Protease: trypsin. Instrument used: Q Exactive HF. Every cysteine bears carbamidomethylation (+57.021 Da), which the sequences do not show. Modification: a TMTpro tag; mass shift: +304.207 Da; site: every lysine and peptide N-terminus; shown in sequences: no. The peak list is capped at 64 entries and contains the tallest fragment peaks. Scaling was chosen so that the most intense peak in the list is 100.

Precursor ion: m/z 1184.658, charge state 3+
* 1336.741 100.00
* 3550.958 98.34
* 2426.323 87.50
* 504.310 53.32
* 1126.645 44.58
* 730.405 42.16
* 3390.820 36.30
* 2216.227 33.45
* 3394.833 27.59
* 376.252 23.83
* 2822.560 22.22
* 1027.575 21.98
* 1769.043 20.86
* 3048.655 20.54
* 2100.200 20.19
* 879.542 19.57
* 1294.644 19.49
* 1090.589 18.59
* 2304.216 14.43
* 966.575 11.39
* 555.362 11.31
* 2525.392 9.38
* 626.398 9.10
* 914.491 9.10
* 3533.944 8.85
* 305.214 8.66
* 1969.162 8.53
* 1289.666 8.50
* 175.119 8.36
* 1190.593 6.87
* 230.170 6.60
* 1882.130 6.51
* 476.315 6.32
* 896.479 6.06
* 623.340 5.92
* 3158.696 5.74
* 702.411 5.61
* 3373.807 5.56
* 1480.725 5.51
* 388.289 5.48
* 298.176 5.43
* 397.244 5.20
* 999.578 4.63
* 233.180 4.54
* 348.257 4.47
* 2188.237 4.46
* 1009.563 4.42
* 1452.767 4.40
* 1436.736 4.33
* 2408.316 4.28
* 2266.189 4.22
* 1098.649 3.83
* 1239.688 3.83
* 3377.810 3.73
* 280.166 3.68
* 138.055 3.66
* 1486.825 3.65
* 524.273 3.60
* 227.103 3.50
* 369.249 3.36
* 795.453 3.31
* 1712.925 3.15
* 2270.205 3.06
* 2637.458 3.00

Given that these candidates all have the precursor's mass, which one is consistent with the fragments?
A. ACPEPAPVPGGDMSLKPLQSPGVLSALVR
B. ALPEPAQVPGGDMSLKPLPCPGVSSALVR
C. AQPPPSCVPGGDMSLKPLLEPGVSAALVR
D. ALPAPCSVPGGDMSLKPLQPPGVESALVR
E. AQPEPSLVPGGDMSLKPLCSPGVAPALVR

E, that is, AQPEPSLVPGGDMSLKPLCSPGVAPALVR.

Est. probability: 99%
Assigned peaks:
mz,ion
1336.74,y13
504.31,b2
1126.65,b8
730.41,b4
2216.23,b16
376.25,b1
2822.56,y25
1027.58,b7
1769.04,y14
3048.66,y27
2100.20,y17
879.54,y9
966.58,y10
555.36,y5
2525.39,y22
626.40,y6
914.49,b6
305.21,intact tag
1969.16,y16
175.12,y1
1882.13,y15
476.32,a2
896.48,b6-H2O
623.34,int PEPSLV
3158.70,y28-H2O
702.41,a4
298.18,int PSL
397.24,int PSLV
999.58,a7
348.26,a1
2188.24,a16
1009.56,b7-H2O
1452.77,b12
1098.65,a8
1239.69,y12
280.17,int PSL-H2O
524.27,int PEPSL
227.10,int PE